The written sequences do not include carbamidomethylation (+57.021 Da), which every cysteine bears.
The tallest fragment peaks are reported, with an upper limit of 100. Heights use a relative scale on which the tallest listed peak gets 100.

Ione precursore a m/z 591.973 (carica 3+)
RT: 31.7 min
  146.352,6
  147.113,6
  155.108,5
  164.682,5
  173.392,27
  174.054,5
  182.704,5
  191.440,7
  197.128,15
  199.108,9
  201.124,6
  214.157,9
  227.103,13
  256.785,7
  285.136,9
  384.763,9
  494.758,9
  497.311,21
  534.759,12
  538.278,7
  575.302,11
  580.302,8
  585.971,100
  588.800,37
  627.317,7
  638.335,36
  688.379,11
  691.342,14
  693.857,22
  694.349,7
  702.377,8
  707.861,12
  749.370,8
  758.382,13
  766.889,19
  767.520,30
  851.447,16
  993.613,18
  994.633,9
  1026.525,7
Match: QLEQVTSHYIAELDK, 99%
Chemical formula: C78H124N20O27
Theoretical neutral mass: 1772.8945 Da
Explained intensity: 59%
Observed mass: 1772.897 Da
Peak identities: 147.113 -> y1 +K, 575.302 -> y5, 688.379 -> y6 +I, 851.447 -> y7 +Y, 494.758 -> y8^2 +H, 538.278 -> y9^2 +S, 588.800 -> y10^2 +T, 638.335 -> y11^2 +V, 766.889 -> y13^2 +EQ, 693.857 -> y12-NH3^2, 758.382 -> y13-NH3^2, 580.302 -> b5-H2O, 534.759 -> b9-H2O^2, 627.317 -> b11-NH3^2, 691.342 -> b12-H2O^2, 214.157 -> a2, 585.971 -> parent-H2O^3, 201.124 -> int. VT

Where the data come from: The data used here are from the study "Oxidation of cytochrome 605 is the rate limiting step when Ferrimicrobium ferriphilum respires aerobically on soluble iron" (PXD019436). Source organism: Ferrimicrobium acidiphilum DSM 19497. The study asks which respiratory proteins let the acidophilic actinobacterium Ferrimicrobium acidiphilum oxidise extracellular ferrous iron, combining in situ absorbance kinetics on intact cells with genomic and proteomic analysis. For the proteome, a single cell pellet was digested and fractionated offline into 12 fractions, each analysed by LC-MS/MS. The sample: run type: fraction series; strain: DSM 19497; material: cells; fraction: basic reverse phase fraction 08. Enzymatic digestion was performed using trypsin. Spectra were recorded on Orbitrap Fusion using HCD fragmentation.